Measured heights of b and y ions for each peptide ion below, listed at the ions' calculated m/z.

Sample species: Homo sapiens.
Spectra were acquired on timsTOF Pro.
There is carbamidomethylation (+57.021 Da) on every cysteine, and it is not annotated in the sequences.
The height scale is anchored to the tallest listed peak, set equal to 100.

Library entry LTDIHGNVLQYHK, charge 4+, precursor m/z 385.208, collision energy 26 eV
[215.14,38] b2
[284.17,45] y2
[288.15,28] y4 2+
[376.19,73] b7 2+
[394.23,44] y6 2+
[447.24,83] y3
[546.30,47] b10 2+
[548.29,21] y9 2+
[575.29,100] y4
[580.31,55] b5
[637.33,60] b6
[688.38,47] y5
[751.37,21] b7
[787.45,46] y6
[850.44,30] b8
[958.51,20] y8

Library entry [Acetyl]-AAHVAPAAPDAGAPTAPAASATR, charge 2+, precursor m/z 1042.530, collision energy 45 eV
[322.15,72] b3
[421.22,100] b4
[492.26,91] b5
[589.31,19] b6
[660.35,8] b7
[673.36,37] y7
[731.38,29] b8
[942.50,46] y10
[943.46,28] b10
[1014.50,23] b11
[1070.56,28] y12
[1141.60,32] y13
[1340.66,21] b15
[1353.68,16] y15
[1592.80,59] y18

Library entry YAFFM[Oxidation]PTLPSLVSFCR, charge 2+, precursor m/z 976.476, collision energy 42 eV
[235.11,20] b2
[382.18,39] b3
[482.22,13] y3
[529.24,38] b4
[569.25,28] y4
[668.32,20] y5
[676.28,100] b5
[773.33,19] b6
[868.43,25] y7
[874.38,20] b7
[965.49,26] y8
[987.46,10] b8
[1078.57,14] y9
[1179.62,21] y10
[1276.67,32] y11
[1383.70,4] b12
[1423.71,4] y12

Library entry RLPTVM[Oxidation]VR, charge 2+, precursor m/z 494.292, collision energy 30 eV
[270.19,15] b2
[274.19,99] y2
[421.22,42] y3
[468.29,84] b4
[520.29,27] y4
[567.36,100] b5
[621.34,37] y5
[714.40,85] b6
[718.39,57] y6
[813.47,27] b7
[831.48,89] y7

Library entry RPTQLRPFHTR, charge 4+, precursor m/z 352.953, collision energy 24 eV
[276.17,85] y2
[329.18,36] y5 2+
[355.21,32] b3
[376.73,74] b6 2+
[413.23,52] y3
[483.27,57] b4
[560.29,27] y4
[596.35,100] b5
[657.35,30] y5

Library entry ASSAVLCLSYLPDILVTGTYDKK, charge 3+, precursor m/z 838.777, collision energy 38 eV
[275.21,18] y2
[317.15,42] b4
[390.23,49] y3
[416.21,85] b5
[529.30,19] b6
[675.37,47] y12 2+
[689.33,79] b7
[711.37,26] y6
[731.91,69] y13 2+
[812.41,50] y7
[813.44,62] y14 2+
[856.96,32] y15 2+
[889.44,19] b9
[911.48,21] y8
[913.50,35] y16 2+
[993.52,52] y17 2+
[1024.57,35] y9
[1050.06,100] y18 2+
[1165.59,9] b11
[1178.63,43] y21 2+
[1184.61,8] b22 2+
[1349.73,47] y12

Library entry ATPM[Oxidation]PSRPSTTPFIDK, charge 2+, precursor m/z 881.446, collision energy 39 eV
[262.14,70] y2
[375.22,52] y3
[417.18,28] b4
[601.27,47] b6
[619.34,100] y5
[720.39,24] y6
[757.37,52] b7
[1005.53,45] y9
[1042.50,13] b10
[1143.55,13] b11
[1345.71,46] y12
[1589.80,49] y14

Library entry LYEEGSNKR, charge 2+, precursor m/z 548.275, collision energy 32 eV
[277.15,12] b2
[303.21,7] y2
[406.20,3] b3
[417.26,5] y3
[504.29,6] y4
[535.24,5] b4
[561.31,48] y5
[592.26,2] b5
[690.35,60] y6
[819.40,100] y7
[982.46,17] y8

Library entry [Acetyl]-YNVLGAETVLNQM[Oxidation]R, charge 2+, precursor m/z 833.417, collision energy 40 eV
[320.12,100] b2
[322.15,52] y2
[419.19,87] b3
[450.21,40] y3
[532.28,56] b4
[564.26,78] y4
[589.30,36] b5
[660.34,26] b6
[677.34,26] y5
[776.41,54] y6
[789.38,34] b7
[877.46,41] y7
[890.43,43] b8
[989.49,22] b9
[1006.50,52] y8
[1077.54,30] y9
[1102.58,7] b10
[1134.56,63] y10
[1216.62,22] b11
[1247.64,67] y11
[1346.71,36] y12

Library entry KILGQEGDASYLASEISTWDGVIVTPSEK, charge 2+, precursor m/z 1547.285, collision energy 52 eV
[460.24,85] y4
[561.29,100] y5
[660.36,88] y6
[669.39,44] b6
[773.44,20] y7
[841.44,73] b8
[929.53,78] y9
[1044.56,17] y10
[1230.64,42] y11

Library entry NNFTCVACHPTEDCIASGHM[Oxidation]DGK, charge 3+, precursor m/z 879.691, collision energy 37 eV
[229.09,50] b2
[376.16,66] b3
[466.22,39] y9 2+
[477.21,56] b4
[546.23,100] y10 2+
[603.26,29] y5
[603.75,74] y11 2+
[637.24,41] b5
[660.28,59] y6
[716.29,50] b12 2+
[747.31,55] y7
[767.32,86] y14 2+
[818.35,47] y8
[915.86,47] y16 2+
[951.38,66] y17 2+
[1000.92,87] y18 2+
[1080.93,43] y19 2+
[1131.46,49] y20 2+
[1159.96,79] b20 2+
[1204.99,59] y21 2+
[1206.49,61] y11

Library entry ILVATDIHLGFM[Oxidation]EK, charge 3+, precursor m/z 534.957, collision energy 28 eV
[227.18,33] b2
[326.24,33] b3
[423.19,43] y3
[439.22,61] y7 2+
[495.76,100] y8 2+
[553.27,46] y9 2+
[570.26,36] y4
[603.79,28] y10 2+
[627.28,53] y5
[639.31,52] y11 2+
[688.85,57] y12 2+
[740.36,47] y6
[745.39,65] y13 2+
[863.50,35] b8
[877.42,54] y7
[990.51,25] y8
[1206.58,26] y10
[1277.62,7] y11